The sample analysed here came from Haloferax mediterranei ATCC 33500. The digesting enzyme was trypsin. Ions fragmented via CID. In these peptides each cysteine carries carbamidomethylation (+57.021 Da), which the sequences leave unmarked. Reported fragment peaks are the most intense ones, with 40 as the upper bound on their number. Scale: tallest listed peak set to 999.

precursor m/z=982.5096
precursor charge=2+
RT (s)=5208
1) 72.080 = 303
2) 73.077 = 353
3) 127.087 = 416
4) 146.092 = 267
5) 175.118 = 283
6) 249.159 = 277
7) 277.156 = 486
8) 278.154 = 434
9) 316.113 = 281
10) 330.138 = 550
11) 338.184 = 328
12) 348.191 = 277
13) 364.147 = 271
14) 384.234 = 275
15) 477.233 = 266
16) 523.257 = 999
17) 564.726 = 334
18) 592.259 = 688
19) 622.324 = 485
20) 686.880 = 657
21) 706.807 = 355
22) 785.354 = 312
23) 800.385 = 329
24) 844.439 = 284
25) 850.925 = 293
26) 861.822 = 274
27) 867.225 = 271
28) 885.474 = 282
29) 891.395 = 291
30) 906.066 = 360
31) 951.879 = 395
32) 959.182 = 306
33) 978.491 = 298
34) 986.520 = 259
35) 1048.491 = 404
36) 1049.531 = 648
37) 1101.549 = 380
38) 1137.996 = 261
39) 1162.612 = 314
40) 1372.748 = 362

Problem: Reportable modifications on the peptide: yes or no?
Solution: The answer is no.

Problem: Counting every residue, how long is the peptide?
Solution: The peptide is 17 residues long.

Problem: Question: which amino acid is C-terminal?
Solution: Arginine (R).

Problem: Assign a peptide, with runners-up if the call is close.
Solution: IYAEDPLLADQLVANYR, secure, 99%

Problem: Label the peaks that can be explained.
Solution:
523.26: y4
592.26: b5
686.88: y12^2
1049.53: y9
277.16: b2
622.32: y5
1101.55: b10
1372.75: y12
338.18: y2
1162.61: y10
72.08: V immonium
978.49: y8
844.44: y15^2
175.12: y1
316.11: internal-AED
249.16: a2
348.19: b3
364.15: internal-YAE
477.23: b4
986.52: b9

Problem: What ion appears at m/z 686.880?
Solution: The identity of the m/z 686.880 peak is y12^2: the last 12 residues (PLLADQLVANYR), charge 2+.

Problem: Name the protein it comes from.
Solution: Alkylhydroperoxidase (HFX_1239, I3R3Z2), residues 96 to 112.

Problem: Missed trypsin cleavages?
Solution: It has none.